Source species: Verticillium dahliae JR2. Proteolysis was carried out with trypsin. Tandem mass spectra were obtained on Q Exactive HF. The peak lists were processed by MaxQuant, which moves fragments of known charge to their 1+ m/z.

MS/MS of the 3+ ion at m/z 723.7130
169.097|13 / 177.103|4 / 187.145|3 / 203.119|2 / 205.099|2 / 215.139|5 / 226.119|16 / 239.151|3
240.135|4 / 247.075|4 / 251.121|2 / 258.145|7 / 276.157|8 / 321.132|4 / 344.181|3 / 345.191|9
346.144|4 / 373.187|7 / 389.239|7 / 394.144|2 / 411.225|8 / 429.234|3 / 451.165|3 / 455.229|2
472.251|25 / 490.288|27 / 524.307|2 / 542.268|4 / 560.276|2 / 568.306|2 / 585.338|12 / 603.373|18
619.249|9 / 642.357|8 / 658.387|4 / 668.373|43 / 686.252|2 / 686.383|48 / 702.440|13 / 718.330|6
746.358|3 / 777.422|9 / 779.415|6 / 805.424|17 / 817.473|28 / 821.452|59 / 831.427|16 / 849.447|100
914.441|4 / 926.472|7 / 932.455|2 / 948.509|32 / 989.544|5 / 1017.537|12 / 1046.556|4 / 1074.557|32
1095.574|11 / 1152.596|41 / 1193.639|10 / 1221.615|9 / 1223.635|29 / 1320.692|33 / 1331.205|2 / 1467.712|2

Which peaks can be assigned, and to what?
169.097 = int PA, 177.103 = int GF-CO, 187.145 = int IT-CO, 205.099 = int GF, 215.139 = int IT, 226.119 = int PAG, 239.151 = b2-NH3, 247.075 = int MD, 258.145 = y2-H2O, 276.157 = y2, 344.181 = int TIE, 346.144 = int MDV, 373.187 = int PAGF, 389.239 = y3, 394.144 = int FMD, 429.234 = int DVIT, 451.165 = int GFMD, 455.229 = b4-NH3, 472.251 = b4, 490.288 = y4, 568.306 = b5-NH3, 585.338 = b5, 603.373 = y5, 658.387 = a6, 668.373 = b6-H2O, 686.383 = b6, 702.440 = y6, 817.473 = y7, 821.452 = a7, 849.447 = b7, 948.509 = y8, 989.544 = a9, 1017.537 = b9, 1074.557 = b10, 1095.574 = y9, 1152.596 = y10, 1223.635 = y11, 1320.692 = y12

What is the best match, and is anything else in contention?
VRTDITYPAGFMDVITIEK
Conf.: 0.99
Competing matches: none

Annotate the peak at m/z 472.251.
The m/z 472.251 peak is b4, meaning the first 4 residues (VRTD), charge 1+.

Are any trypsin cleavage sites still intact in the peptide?
The peptide has 1, after R2.

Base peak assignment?
m/z: 849.447 | Ion: b7 | Description: the first 7 residues (VRTDITY), charge 1+